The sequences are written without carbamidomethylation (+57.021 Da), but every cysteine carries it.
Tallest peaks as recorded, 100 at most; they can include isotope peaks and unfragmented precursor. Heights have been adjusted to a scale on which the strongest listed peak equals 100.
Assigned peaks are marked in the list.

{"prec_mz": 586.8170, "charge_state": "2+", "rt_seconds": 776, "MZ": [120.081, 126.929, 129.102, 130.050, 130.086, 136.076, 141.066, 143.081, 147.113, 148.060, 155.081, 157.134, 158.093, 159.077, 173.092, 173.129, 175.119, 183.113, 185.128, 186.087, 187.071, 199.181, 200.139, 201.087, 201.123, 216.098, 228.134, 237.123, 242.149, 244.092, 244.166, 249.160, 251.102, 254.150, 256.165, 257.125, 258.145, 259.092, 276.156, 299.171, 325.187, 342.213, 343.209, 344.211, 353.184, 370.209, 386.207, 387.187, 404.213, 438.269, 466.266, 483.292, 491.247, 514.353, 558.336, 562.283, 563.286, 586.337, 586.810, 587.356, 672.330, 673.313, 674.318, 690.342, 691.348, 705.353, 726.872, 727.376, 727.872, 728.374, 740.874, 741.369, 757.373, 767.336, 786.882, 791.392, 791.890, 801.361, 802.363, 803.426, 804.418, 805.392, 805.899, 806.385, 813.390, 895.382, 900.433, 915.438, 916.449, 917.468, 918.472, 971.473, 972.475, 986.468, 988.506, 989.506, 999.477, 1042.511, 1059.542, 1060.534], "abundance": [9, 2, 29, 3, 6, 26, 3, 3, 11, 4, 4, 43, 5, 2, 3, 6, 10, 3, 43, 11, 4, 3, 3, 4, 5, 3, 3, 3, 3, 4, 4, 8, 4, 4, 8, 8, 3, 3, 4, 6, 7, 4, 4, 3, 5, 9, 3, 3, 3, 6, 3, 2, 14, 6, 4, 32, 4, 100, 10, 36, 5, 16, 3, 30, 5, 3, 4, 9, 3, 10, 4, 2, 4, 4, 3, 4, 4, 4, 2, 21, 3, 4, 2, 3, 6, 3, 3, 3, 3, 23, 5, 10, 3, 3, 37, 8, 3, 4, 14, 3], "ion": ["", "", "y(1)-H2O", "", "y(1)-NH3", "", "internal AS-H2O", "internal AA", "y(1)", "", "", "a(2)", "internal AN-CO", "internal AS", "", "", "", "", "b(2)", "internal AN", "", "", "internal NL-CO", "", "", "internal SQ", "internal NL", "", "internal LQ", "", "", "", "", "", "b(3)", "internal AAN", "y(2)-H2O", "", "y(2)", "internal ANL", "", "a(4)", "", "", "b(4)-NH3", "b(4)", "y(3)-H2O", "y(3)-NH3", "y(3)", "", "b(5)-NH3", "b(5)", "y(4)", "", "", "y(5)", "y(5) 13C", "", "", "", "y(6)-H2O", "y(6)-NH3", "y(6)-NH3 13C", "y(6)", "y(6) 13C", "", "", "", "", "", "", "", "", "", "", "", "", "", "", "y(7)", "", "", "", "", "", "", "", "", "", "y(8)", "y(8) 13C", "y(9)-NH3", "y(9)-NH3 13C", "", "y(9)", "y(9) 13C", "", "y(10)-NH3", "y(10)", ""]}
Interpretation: LAANLQASQEK
Estimated confidence: confident, 99%
Mods: none | Mass error: -0.2 ppm | Intensity explained: 54% | Backbone bonds with an ion: 10 of 10 | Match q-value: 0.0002 | Stretches of unproven order: none

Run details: The peptides result from digestion with trypsin. Fragmentation = HCD.